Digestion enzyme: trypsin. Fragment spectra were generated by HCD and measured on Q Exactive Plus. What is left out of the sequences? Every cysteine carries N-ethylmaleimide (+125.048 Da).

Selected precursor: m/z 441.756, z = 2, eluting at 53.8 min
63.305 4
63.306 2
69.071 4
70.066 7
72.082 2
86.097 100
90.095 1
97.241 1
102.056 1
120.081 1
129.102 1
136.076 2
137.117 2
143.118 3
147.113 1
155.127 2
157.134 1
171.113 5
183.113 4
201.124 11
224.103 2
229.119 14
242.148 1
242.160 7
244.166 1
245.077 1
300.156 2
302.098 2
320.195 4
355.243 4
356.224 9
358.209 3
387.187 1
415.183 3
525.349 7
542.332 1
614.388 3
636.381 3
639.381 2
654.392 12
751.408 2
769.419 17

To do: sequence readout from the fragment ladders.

The precursor at m/z 441.756, charge 2+, has a neutral mass of 881.497 Da.

Series: y; read from: C-terminus; start: water plus a proton (19.018):
y1 155.127: +136.109 = K(+8.01)
y2 242.160: +87.033 = S
y3 355.243: +113.083 = L/I
y5 525.349: +170.106 = a gap, perhaps A + V, or G + L/I
y6 654.392: +129.043 = E
y7 769.419: +115.027 = D
Difference between MH+ and the last y ion: 113.09 = L/I

Reading from the N-terminal end, the b series starts at a proton (1.007):
b2 229.119: +228.112 = a gap, perhaps D + L/I, or E + V, or M + P
b? 415.183: +186.064 = a gap, perhaps W, or A + D, or E + G

From b 415.183, y 525.349 and the neutral mass: 57.02 = G
From b 415.183, y 355.243 and the neutral mass: 113.09 = L/I

The matched peptide reads IDEGLLSK[+8.0142] and has a calculated mass of 881.495 Da. The masses do not tell L from I, so that choice is not read from the ladders.

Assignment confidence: very strong
Assignments: 155.13 is y1 | 242.16 is y2 | 355.24 is y3 | 525.35 is y5 | 654.39 is y6 | 769.42 is y7 | 229.12 is b2 | 415.18 is b4 | 137.12 is y1-H2O | 636.38 is y6-H2O | 751.41 is y7-H2O | 201.12 is a2 | 387.19 is a4 | 143.12 is int GL-CO | 171.11 is int GL | 245.08 is int DE | 300.16 is int EGL | 302.10 is int DEG | 86.10 is immonium L/I | 102.06 is immonium E